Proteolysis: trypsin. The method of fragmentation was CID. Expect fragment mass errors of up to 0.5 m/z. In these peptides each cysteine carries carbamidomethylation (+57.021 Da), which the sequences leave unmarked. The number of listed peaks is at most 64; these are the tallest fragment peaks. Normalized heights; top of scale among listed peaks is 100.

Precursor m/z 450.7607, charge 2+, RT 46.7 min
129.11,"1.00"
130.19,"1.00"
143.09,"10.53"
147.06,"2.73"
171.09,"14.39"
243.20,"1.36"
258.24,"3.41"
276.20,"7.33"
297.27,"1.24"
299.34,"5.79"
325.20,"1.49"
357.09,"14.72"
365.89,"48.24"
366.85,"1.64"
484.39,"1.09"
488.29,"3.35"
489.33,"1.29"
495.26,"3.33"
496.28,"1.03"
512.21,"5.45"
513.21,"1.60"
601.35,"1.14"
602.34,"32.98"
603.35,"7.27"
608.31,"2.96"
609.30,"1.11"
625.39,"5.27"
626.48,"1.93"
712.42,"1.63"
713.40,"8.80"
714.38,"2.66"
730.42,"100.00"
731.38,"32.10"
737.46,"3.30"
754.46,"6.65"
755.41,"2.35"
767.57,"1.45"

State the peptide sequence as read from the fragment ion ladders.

Taking the precursor at m/z 450.7607 with its charge of 2+, we get a neutral mass of 899.507 Da.

y ions read from the C-terminal end; the starting point is water plus a proton (19.018):
y1 147.06: +128.04 = K/Q
y2 276.20: +129.14 = E
y4 488.29: +212.09 = a gap that may be D + P, or L/I + V (this step gives no order)
y5 602.34: +114.05 = N
y6 730.42: +128.08 = K/Q
End of the y ladder to MH+: 170.09 = a gap that may be A + V, or G + L/I (this step gives no order)

Series: b; read from: N-terminus; start: a proton (1.007):
b2 171.09: +170.08 = a gap that may be A + V, or G + L/I (this step gives no order)
b3 299.34: +128.25 = K/Q
b5 512.21: +212.87 = a gap that may be G + R, or N + V (this step gives no order)
b6 625.39: +113.18 = L/I
b7 754.46: +129.07 = E
Beyond the last b ion, up to the whole peptide (MH+, less water): 128.04 = K/Q

Given the precursor mass, the b ion at 512.21 and the y ion at 488.29 break bonds that are 98.98 apart: V

Sequence with mass gaps: <170.08>(K/Q)NVLE(K/Q). Each L may be isoleucine.

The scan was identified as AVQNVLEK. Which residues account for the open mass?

AV accounts for the 170.08 gap (calc. 170.106).
Peptide mass: 899.508 Da (calculated).

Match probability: 99%
Peak identities:
y1 147.06
y2 276.20
y4 488.29
y5 602.34
y6 730.42
y6²⁺ 365.89
b2 171.09
b3 299.34
b5 512.21
b6 625.39
b7 754.46
y2-H2O 258.24
y6-NH3 713.40
b5-NH3 495.26
b6-NH3 608.31
b7-NH3 737.46
a2 143.09
y6-H2O²⁺ or y6-NH3²⁺ 357.09
y4 M+1 489.33
b5-NH3 M+1 496.28
b5 M+1 513.21
y5 M+1 603.35
b6-NH3 M+1 609.30
b6 M+1 626.48
y6-NH3 M+1 714.38
y6 M+1 731.38
b7 M+1 755.41